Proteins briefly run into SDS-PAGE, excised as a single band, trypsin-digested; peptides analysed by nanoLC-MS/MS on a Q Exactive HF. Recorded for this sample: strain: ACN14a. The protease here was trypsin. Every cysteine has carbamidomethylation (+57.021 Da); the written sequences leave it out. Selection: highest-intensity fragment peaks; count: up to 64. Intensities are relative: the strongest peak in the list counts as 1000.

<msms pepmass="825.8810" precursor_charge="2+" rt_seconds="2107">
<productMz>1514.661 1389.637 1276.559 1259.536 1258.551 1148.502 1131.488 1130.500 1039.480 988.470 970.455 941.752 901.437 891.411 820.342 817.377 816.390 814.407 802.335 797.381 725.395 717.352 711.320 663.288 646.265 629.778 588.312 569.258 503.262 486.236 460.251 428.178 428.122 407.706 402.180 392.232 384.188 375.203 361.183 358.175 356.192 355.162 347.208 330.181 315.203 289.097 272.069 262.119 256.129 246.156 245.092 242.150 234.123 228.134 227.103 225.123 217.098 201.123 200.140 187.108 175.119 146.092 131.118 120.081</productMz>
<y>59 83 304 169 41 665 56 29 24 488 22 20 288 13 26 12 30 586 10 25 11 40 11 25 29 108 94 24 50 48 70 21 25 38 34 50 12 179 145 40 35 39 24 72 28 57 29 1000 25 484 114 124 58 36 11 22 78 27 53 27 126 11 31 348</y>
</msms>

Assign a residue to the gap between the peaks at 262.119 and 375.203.
The residue matching the gap of 113.084 is leucine or isoleucine (L/I), residue mass 113.084.

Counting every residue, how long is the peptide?
Number of residues: 14.

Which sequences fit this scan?
  FNIQCSSPEQVDAR, 99%

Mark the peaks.
262.12 b2 | 1148.50 y10 | 814.41 y7 | 988.47 y9 | 246.16 y2 | 120.08 immonium F | 1276.56 y11 | 901.44 y8 | 375.20 b3 | 1259.54 y11-NH3 | 361.18 y3 | 175.12 y1 | 242.15 int(IQ) | 245.09 b2-NH3 | 629.78 y11-H2O²⁺ | 588.31 y5 | 1389.64 y12 | 460.25 y4 | 234.12 a2 | 289.10 int(QC) | 200.14 int(NI-CO) | 503.26 b4 | 486.24 b4-NH3 | 1258.55 y11-H2O | 717.35 y6 | 358.18 b3-NH3 | 355.16 int(PEQ) | 407.71 y7²⁺ | 228.13 int(NI) | 356.19 int(NIQ) | 402.18 int(IQC) | 1130.50 y10-H2O | 646.27 b5-NH3 | 797.38 y7-NH3 | 663.29 b5 | 347.21 a3 | 569.26 int(PEQVD) | 970.46 y9-H2O | 227.10 int(PE)

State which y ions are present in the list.
y1, y2, y3, y4, y5, y6, y7, y8, y9, y10, y11 and y12.

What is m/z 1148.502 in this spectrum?
m/z 1148.502 represents y10, namely the last 10 residues (CSSPEQVDAR), charge 1+.

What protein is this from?
Luciferase-like domain-containing protein (FRAAL2800, Q0RM08), residues 18 to 31.

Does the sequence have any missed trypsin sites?
No site was missed.